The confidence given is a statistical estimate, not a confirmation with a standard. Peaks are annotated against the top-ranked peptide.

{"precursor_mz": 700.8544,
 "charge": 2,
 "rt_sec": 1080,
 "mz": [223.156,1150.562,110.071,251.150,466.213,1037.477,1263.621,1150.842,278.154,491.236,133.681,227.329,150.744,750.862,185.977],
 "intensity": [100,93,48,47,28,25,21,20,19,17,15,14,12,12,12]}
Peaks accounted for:
278.154 y2
466.213 y4
1037.477 y9
1150.562 y10
1263.621 y11
251.150 b2
223.156 a2
110.071 imm H
Peptide: HIINDQTIGMMK (90%)
Elemental formula: C59H101N17O18S2
Cleavages seen: 5 of 11
Species: Eubacterium maltosivorans
Precursor neutral mass: 1399.694 Da
Order not fixed by the main ion series: N4-I8, G9-M10, M11-K12

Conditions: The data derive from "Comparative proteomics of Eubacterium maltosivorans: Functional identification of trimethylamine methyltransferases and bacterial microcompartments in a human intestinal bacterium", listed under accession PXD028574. Sampled organism(s): Eubacterium maltosivorans. Eubacterium maltosivorans, a human gut bacterium, was grown on different quaternary amines (carnitine, choline, betaine) and a further condition to identify proteins such as trimethylamine methyltransferases and bacterial microcompartment proteins involved in their degradation. Each condition was done in two biological replicates and analysed by shotgun proteomics. The sample was digested using trypsin. Spectra from Orbitrap Exploris 480, fragmentation method HCD.